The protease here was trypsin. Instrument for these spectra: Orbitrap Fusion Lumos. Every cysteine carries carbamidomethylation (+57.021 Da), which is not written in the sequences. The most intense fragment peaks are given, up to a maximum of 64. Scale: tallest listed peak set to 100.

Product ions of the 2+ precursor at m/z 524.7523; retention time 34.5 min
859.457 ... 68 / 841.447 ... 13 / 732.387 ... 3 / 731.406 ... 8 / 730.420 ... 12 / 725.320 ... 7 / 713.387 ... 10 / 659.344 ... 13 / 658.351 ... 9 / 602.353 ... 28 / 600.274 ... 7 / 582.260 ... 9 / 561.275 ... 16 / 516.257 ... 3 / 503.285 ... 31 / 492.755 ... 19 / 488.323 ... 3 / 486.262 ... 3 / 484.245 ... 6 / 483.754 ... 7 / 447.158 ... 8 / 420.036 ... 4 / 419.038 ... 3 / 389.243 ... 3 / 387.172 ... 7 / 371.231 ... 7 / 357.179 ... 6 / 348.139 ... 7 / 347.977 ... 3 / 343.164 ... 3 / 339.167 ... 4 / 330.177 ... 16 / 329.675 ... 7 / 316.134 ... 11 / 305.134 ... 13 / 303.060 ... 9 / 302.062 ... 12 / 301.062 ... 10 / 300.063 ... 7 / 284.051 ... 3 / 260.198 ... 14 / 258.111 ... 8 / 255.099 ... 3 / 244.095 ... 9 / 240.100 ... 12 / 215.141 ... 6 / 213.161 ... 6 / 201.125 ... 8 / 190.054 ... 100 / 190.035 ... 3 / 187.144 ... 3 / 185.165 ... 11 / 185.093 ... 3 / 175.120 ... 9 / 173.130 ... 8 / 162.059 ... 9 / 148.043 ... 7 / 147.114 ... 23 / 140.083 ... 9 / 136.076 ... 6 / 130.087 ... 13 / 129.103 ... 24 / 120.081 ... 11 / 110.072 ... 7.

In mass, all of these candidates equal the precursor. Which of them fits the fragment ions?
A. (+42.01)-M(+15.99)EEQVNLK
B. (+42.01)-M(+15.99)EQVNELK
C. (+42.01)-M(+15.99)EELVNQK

Answer: B, (+42.01)-M(+15.99)EQVNELK. Matching b and y ions: 5 for A, 9 for B and 4 for C.

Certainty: 0.99
Ions assigned:
147.114 y1
260.198 y2
389.243 y3
503.285 y4
602.353 y5
730.420 y6
859.457 y7
190.054 b1
447.158 b3
129.103 y1-H2O
130.087 y1-NH3
371.231 y3-H2O
486.262 y4-NH3
713.387 y6-NH3
841.447 y7-H2O
255.099 b2-CH4SO
162.059 a1
492.755 p-CH4SO++
240.100 internal EQ-H2O
244.095 internal NE
258.111 internal EQ
339.167 internal EQV-H2O
343.164 internal VNE
357.179 internal EQV